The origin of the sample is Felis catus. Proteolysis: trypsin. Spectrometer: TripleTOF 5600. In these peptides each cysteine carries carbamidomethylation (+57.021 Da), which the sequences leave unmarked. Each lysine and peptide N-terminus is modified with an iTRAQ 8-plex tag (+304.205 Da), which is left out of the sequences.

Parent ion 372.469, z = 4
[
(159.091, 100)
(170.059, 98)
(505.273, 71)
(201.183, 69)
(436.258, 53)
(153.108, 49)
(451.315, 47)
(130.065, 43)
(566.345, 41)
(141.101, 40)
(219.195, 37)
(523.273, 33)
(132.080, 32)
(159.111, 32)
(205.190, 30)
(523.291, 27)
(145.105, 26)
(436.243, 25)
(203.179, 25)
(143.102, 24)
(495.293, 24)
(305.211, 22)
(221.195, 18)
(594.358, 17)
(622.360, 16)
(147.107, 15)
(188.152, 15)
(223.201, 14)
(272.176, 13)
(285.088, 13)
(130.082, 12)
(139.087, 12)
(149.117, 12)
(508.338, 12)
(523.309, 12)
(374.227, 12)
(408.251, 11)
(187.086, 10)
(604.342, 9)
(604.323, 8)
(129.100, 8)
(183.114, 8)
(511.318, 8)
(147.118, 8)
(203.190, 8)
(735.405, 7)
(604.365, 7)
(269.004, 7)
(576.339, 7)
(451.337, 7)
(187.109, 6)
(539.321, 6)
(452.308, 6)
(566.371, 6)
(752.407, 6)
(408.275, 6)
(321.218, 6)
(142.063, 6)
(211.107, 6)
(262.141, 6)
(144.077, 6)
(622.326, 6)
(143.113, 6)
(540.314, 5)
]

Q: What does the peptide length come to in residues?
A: Number of residues: 7.

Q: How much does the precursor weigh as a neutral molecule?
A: From (m/z − 1.00728) × 4 we get 1485.847 Da.

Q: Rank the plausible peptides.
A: MSVIWDK
Match confidence: secure, 98%

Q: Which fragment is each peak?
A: 159.091 = imm. W; 436.258 = b1; 566.345 = y2; 523.291 = b2; 495.293 = a2; 622.360 = b3; 735.405 = y3-NH3